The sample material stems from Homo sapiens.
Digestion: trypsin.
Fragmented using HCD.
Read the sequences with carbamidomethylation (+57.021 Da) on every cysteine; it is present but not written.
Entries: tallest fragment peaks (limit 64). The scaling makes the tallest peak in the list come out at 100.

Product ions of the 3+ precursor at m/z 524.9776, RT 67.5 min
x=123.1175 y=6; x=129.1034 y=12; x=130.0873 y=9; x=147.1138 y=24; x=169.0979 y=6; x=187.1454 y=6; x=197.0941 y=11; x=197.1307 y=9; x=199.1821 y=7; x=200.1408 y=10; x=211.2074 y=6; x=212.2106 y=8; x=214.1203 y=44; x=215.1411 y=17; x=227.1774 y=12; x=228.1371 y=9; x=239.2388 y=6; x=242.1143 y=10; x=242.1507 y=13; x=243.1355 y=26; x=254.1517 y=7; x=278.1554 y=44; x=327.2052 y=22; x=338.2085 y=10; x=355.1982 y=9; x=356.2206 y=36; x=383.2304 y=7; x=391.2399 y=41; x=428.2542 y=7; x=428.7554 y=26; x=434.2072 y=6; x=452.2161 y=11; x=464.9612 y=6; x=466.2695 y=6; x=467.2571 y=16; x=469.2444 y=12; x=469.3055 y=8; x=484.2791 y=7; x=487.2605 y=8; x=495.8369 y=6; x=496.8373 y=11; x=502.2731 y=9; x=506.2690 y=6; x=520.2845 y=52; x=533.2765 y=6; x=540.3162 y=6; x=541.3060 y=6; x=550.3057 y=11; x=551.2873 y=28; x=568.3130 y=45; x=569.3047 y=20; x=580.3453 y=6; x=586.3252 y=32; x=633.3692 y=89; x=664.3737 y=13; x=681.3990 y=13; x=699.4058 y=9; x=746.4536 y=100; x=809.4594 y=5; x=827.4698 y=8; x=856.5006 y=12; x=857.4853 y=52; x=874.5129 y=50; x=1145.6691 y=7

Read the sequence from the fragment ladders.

A neutral mass of 1571.911 Da follows from the precursor at m/z 524.9776 with charge 3+.

y ions, from the C-terminus, starting at water plus a proton (19.018):
y1 147.1138: +128.0960 = K
y2 278.1554: +131.0416 = M
y3 391.2399: +113.0845 = L/I
y4 520.2845: +129.0446 = E
y5 633.3692: +113.0847 = L/I
y6 746.4536: +113.0844 = L/I
y7 874.5129: +128.0593 = Q
y 1145.6691: +271.1562 = residues not identified by this step
Taking the last y ion from MH+ leaves 427.25 = residues not identified by this step

Start at 1.007 (a proton) and follow the b series from the N-terminus:
b2 214.1203: +213.1130 = tentatively G + R, or N + V, order unknown
b3 327.2052: +113.0849 = L/I
b4 428.2542: +101.0490 = T
b6 586.3252: +158.0710 = tentatively A + S, or G + T, order unknown
b7 699.4058: +113.0806 = L/I
b8 827.4698: +128.0640 = Q

Combined: [213.1130]LT[158.0710]LQLLELMK. These steps give only the mass of each gap. Any L could be I.

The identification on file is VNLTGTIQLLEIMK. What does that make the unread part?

VN weighs 213.111, for the gap of 213.1130.
GT weighs 158.069, for the gap of 158.0710.
Its calculated mass is 1571.896 Da, and the precursor gives 1571.911.

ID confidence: 0.99
Ion assignments: y1 (147.11) | y2 (278.16) | y3 (391.24) | y4 (520.28) | y5 (633.37) | y6 (746.45) | y7 (874.51) | y10 (1145.67) | b2 (214.12) | b3 (327.21) | b4 (428.25) | b6 (586.33) | b7 (699.41) | b8 (827.47) | y1-18 (129.10) | y1-17 (130.09) | y4-18 (502.27) | y7-18 (856.50) | y7-17 (857.49) | y7-18(2+) (428.76) | b2-17 (197.09) | b6-18 (568.31) | b7-18 (681.40) | b8-18 (809.46) | int LT-28 (187.15) | int LT-18 (197.13) | int LL-28 (199.18) | int NL-28 (200.14) | int LT (215.14) | int LL (227.18) | int NL (228.14) | int IQ (242.15) | int LE (243.14) | int LLE-18 (338.21) | int LLE (356.22) | int LLEI (469.31) | int QLLE (484.28) | int LEIM (487.26)